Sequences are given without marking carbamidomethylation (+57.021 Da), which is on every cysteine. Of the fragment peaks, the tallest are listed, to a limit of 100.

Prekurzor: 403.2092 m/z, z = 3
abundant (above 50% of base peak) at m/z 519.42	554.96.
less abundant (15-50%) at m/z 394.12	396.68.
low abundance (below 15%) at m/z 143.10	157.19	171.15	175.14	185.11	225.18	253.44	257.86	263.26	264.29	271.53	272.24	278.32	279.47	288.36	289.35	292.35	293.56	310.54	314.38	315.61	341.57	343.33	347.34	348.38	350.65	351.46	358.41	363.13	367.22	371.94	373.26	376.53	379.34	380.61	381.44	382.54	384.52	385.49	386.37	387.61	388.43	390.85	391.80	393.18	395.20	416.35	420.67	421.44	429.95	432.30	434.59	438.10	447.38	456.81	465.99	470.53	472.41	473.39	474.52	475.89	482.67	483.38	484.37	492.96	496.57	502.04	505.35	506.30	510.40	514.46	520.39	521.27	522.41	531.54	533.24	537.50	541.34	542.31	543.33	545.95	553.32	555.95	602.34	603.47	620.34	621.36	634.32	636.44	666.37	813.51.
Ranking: {"VASHFLENYK": "very high"}
Modified residues: none; Elemental formula: C56H82N14O16; Monoisotopic mass: 1206.6033 Da; Share of listed intensity explained: 45%; Cleavages seen: 4 of 9; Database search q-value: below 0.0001
Fragment assignments:
  553.32 y4
  475.89 y7^2
  519.42 y8^2
  554.96 y9^2
  171.15 b2
  545.95 y9-H2O^2
  143.10 a2

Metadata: Species of origin: Magallana gigas. Proteolytic enzyme: trypsin. Fragments were measured at unit resolution, so match them within 0.5 m/z.